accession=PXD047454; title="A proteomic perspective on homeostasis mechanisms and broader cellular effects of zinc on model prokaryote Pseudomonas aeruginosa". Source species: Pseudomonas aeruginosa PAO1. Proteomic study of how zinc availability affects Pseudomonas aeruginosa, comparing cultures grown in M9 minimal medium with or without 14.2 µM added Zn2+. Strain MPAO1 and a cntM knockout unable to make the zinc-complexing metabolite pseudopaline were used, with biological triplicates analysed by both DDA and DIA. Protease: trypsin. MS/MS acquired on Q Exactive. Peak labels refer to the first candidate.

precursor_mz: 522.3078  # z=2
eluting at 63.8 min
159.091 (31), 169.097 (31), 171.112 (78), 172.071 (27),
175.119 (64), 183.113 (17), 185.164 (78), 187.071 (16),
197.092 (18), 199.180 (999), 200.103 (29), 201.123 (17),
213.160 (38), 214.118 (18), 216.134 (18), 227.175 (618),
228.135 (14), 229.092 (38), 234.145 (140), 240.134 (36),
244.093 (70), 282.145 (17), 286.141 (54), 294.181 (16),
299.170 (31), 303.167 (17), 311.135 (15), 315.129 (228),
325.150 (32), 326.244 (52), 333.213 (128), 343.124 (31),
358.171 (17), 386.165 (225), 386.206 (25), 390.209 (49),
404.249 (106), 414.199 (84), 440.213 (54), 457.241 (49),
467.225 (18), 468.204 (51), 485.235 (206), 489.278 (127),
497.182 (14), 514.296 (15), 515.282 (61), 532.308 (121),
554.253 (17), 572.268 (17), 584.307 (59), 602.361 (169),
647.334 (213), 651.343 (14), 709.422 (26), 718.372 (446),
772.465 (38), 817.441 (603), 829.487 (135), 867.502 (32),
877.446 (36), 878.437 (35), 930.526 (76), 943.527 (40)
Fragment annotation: 171.112 [internal VA], 185.164 [internal LV-CO], 187.071 [internal AD], 199.180 [a2], 200.103 [internal QA], 213.160 [internal LV], 216.134 [y2-H2O], 227.175 [b2], 234.145 [y2], 244.093 [internal DQ], 286.141 [internal VAD], 299.170 [internal QAV], 315.129 [internal ADQ], 326.244 [b3], 333.213 [y3], 386.165 [internal ADQA], 386.206 [internal QAVS], 404.249 [y4], 414.199 [internal VADQ], 514.296 [y5-H2O], 515.282 [y5-NH3], 532.308 [y5], 647.334 [y6], 718.372 [y7], 817.441 [y8], 930.526 [y9]
Best hit: LLVADQAVSK (prob. 0.99)
Modifications: none
Elemental formula: C46H82N12O15
Calculated mass: 1042.6023 Da
Bond coverage: 8 of 9
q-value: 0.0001
From protein: Multidrug resistance protein MexA (mexA, P52477)
Organism: Pseudomonas aeruginosa
Order taken from the database: S9-K10
Probable co-eluting peptide: VNGGLLVQSR/2 at m/z 521.80, with 175.119 [y1], 214.118 [b2], 390.209 [y3], 489.278 [y4], 602.361 [y5], 772.465 [y7], 829.487 [y8], 943.527 [y9]